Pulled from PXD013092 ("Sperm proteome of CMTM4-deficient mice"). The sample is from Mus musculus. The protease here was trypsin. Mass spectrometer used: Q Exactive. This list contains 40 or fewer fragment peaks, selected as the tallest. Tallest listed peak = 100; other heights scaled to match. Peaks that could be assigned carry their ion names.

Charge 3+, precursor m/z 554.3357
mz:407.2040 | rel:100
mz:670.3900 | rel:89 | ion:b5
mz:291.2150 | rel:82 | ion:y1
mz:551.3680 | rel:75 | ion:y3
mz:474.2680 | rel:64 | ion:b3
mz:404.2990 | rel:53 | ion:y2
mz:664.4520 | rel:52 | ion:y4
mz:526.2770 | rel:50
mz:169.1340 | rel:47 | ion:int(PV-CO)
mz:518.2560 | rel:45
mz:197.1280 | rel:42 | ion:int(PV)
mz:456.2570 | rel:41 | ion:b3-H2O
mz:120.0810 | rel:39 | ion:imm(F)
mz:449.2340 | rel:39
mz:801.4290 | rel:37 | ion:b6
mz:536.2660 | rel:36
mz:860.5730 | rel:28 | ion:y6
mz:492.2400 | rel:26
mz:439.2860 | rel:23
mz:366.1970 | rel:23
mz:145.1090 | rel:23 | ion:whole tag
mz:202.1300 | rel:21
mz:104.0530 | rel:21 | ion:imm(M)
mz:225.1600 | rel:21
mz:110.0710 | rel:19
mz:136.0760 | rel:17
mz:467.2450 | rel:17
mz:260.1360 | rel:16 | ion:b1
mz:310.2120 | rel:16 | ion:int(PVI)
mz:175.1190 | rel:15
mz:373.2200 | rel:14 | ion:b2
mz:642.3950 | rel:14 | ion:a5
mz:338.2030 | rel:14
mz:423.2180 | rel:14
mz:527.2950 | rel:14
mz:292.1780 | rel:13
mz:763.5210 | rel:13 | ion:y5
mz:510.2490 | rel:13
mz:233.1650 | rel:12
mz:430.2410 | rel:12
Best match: [iTRAQ4plex]-DLTPVMPVIFIK[iTRAQ4plex]
Est. probability: 99%
Precursor error: -1.5 ppm
Matched intensity: 58%
Bond coverage: 10 of 11
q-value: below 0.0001
Precursor neutral mass: 1659.985 Da